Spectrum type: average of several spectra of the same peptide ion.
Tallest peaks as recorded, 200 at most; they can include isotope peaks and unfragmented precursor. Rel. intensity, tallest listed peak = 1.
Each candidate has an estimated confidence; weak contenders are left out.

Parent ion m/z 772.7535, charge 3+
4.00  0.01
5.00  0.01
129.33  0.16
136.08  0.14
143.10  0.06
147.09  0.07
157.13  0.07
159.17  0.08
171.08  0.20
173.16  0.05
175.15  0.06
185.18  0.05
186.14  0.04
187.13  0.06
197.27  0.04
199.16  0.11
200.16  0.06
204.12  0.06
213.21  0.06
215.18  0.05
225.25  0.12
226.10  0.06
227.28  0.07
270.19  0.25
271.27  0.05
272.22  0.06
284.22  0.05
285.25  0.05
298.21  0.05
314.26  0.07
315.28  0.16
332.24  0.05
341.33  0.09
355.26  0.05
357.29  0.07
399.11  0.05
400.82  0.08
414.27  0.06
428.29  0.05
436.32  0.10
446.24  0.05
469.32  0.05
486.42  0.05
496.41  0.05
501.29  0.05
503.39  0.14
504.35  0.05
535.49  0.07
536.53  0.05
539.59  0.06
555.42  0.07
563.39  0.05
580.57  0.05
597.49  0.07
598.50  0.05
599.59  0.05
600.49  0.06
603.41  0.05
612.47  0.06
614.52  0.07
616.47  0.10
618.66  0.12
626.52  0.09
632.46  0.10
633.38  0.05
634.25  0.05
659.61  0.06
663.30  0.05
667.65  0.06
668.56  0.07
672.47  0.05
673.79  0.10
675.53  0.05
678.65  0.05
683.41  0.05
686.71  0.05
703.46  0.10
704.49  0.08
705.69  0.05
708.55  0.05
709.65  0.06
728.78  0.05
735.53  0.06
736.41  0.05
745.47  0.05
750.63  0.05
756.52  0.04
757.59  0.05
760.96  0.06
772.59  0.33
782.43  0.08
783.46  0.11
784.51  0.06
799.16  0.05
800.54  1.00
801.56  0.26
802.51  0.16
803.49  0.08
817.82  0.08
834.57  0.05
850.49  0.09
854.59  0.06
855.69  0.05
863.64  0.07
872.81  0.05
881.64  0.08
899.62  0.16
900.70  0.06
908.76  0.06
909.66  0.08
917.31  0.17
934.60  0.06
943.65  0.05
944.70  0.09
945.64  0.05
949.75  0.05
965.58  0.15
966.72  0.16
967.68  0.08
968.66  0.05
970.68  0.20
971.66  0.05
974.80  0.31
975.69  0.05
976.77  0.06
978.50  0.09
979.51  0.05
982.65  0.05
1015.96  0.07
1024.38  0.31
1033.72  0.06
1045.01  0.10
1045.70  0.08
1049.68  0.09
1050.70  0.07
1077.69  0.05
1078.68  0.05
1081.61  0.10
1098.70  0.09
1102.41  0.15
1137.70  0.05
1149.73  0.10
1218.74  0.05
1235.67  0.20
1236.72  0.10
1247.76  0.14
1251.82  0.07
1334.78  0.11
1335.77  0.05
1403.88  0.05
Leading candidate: IGVVDAQWIVHQAVPSLGNQGK
Certainty: near certain
Modified residues: none
Matched intensity: 45%
Bonds covered: 20 of 21
Stretches of unproven order: W8-I9
Labelled peaks: y1-H2O 129.33 | y1 147.09 | immonium W 159.17 | b2 171.08 | y2 204.12 | b3 270.19 | y3-NH3 315.28 | y3 332.24 | a4 341.33 | y8(2+) 400.82 | y4 446.24 | y5 503.39 | y5 isotope 504.35 | b6 555.42 | y6 616.47 | y12(2+) 618.66 | b12(2+) 673.79 | b7 683.41 | y7 703.46 | y8-NH3 783.46 | y8-NH3 isotope 784.51 | y8 800.54 | y8 isotope 801.56 | y15(2+) 817.82 | y16(2+) or y9-H2O 881.64 | y9 899.62 | y9 isotope 900.70 | y17(2+) 917.31 | b9-NH3 or y18-H2O(2+) 965.58 | y10 970.68 | y10 isotope 971.66 | y18(2+) 974.80 | b9 982.65 | y19(2+) 1024.38 | b10 1081.61 | y11 1098.70 | y21(2+) 1102.41 | b11 1218.74 | y12 1235.67 | y12 isotope 1236.72 | y13 1334.78 | y13 isotope 1335.77

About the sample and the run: Source organism: Zea mays. Precursor fragmentation: HCD. Expect fragment mass errors of up to 0.5 m/z.